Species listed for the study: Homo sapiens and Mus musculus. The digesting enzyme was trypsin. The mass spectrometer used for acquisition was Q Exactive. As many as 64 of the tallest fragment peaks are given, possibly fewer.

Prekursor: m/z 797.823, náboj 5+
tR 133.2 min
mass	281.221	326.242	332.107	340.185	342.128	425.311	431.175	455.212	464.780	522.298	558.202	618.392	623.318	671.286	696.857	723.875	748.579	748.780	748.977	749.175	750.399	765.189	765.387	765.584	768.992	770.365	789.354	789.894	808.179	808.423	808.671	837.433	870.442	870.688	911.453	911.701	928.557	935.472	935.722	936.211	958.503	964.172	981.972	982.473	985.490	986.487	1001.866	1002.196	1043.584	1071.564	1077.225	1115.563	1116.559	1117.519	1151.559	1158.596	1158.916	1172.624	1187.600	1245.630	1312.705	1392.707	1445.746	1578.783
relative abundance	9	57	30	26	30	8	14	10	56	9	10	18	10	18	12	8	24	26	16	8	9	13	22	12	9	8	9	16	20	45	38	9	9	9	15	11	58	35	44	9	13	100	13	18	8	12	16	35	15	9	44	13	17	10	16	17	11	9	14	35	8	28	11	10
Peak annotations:
* 964.172 = y24+++
* 928.557 = y8
* 326.242 = b3
* 464.780 = y8++
* 1077.225 = y27+++
* 1002.196 = y25+++ 13C
* 1245.630 = y11
* 332.107 = int SED
* 342.128 = int EDP
* 1392.707 = y12
* 340.185 = int PEL
* 618.392 = y5
* 1158.596 = y10
* 1001.866 = y25+++
* 789.894 = y13++
* 1043.584 = y9
* 1187.600 = y30+++
* 431.175 = int VSED
* 1115.563 = y28+++
* 696.857 = y12++
* 1445.746 = y24++
* 1578.783 = y13
* 623.318 = y11++
* 455.212 = int DPEL
* 837.433 = y14-H2O++
* 870.442 = b15++
* 522.298 = y9++
* 425.311 = b4
Peptide: VLIVSEDPELPYMRPPLSKELWFSDDPNVTKTLR
Estimated confidence: highly likely, 90%
Alternative assignments: none found
Intensity explained: 56% | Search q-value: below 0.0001 | Protein's organism: Homo sapiens | Stretches of unproven order: V1-I3, S5-E6, P8-E9, P11-P15, P16-L21, P27-V29, T30-R34